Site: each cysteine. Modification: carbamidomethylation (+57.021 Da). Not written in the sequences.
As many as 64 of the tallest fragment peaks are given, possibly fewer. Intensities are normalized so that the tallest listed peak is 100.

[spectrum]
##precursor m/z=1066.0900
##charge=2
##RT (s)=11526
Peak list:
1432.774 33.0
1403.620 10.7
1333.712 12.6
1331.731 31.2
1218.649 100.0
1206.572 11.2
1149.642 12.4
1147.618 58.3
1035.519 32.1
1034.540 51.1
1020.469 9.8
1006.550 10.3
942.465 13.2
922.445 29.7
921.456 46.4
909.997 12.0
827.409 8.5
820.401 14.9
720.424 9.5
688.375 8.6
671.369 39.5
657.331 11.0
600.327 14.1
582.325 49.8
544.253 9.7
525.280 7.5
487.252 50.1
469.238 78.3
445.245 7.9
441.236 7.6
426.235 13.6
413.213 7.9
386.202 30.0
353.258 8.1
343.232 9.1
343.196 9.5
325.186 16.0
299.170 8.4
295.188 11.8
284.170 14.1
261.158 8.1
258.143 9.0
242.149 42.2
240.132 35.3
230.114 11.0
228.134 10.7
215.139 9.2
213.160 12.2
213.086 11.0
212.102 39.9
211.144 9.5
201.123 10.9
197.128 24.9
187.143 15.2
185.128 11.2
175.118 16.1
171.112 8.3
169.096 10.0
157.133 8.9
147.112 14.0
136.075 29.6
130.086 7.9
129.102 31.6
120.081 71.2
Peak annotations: 147.11 y1 +K, 284.17 y2 +H, 413.21 y3 +E, 544.25 y4 +M, 657.33 y5 +L, 820.40 y6 +Y, 921.46 y7 +T, 1034.54 y8 +I, 1147.62 y9 +L, 1218.65 y10 +A, 1331.73 y11 +I, 1432.77 y12 +T, 171.11 b2 +GL, 228.13 b3 +G, 129.10 y1-H2O, 130.09 y1-NH3, 343.23 KTI internal, 136.08 imm Y
First choice: GLGKTIQ(deam)TIALITYLMEHK - 95%
Mods: deamidation on Q7
Molecular formula: C97H163N23O28S
Calculated mass: 2130.1759 Da
Backbone bonds with an ion: 14 of 18

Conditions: The sample material stems from Homo sapiens. The sample: run type: fraction series; strain: HEK293; material: cells; dose: 1 mg peptide; fraction: 03. Fragmentation method: HCD.